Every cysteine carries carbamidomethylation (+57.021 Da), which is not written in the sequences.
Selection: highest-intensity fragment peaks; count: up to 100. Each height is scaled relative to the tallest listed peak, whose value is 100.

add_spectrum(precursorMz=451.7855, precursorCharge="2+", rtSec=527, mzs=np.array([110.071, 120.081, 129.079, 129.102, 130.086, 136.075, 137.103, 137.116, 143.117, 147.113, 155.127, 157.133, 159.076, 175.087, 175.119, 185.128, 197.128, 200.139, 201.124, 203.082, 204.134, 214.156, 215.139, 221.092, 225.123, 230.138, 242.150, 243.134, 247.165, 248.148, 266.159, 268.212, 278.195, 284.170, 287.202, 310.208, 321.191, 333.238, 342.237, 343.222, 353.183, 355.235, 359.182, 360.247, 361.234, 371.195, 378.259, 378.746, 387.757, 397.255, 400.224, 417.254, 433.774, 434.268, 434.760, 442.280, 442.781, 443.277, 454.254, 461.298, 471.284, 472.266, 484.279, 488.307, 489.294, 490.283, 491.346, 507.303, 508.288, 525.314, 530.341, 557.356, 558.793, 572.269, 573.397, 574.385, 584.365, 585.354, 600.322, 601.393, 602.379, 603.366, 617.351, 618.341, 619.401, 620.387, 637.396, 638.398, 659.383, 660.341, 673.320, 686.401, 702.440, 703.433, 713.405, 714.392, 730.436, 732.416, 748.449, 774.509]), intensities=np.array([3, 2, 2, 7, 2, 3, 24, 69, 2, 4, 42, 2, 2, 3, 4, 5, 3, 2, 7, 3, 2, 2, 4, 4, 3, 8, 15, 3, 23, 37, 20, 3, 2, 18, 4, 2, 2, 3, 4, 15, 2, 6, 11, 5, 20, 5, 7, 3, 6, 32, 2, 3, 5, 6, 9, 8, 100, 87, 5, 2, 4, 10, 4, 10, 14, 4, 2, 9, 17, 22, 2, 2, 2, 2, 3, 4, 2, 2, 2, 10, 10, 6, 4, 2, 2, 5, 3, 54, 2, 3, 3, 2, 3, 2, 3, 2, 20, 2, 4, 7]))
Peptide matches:
- QK(+8)LQLEK(+8), high, 99%
PTMs: a heavy SILAC label on K2 and a heavy SILAC label on K7
Elemental formula: C27[13C]12H71N7[15N]4O12
Calculated monoisotopic mass: 901.5568 Da
Precursor mass error: -0.4 ppm
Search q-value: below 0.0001
Identified fragments:
- 442.781: precursor-H2O^2
- 443.277: precursor-NH3^2
- 137.116: y1-H2O
- 638.398: y5
- 155.127: y1
- 248.148: b2-NH3
- 397.255: y3
- 247.165: b2-H2O
- 525.314: y4
- 266.159: y2-H2O
- 361.234: b3-NH3
- 730.436: b6-H2O
- 284.170: y2
- 508.288: y4-NH3
- 242.150: int(LQ)
- 489.294: b4-NH3
- 601.393: b5-H2O
- 488.307: b4-H2O
- 602.379: b5-NH3
- 507.303: y4-H2O
- 774.509: y6
- 378.259: b3
- 355.235: int(LQL)
- 387.757: y6^2
- 620.387: y5-H2O
- 360.247: b3-H2O
- 371.195: int(QLE)
- 748.449: b6
- 215.139: int(LE-CO)
- 484.279: int(LQLE)
- 243.134: int(LE)
- 225.123: int(LE-H2O)
- 378.746: y6-H2O^2
- 491.346: int(K(+8)LQL)
- 353.183: int(QLE-H2O)
- 310.208: b5^2
- 214.156: int(LQ-CO)
- 619.401: b5

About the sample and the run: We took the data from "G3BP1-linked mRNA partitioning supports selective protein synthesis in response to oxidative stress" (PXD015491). Material from Homo sapiens was analysed. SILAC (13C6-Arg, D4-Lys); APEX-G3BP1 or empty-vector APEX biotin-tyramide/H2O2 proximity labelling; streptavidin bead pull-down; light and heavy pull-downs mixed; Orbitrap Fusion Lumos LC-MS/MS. Recorded for this sample: strain: PC-3; material: cells; extract: streptavidin pull-down of APEX-biotinylated proteins; silac mix: light empty-vector APEX control and heavy APEX-G3BP1. The proteins underwent trypsin digestion. Instrument = Orbitrap Fusion Lumos; fragmentation = HCD.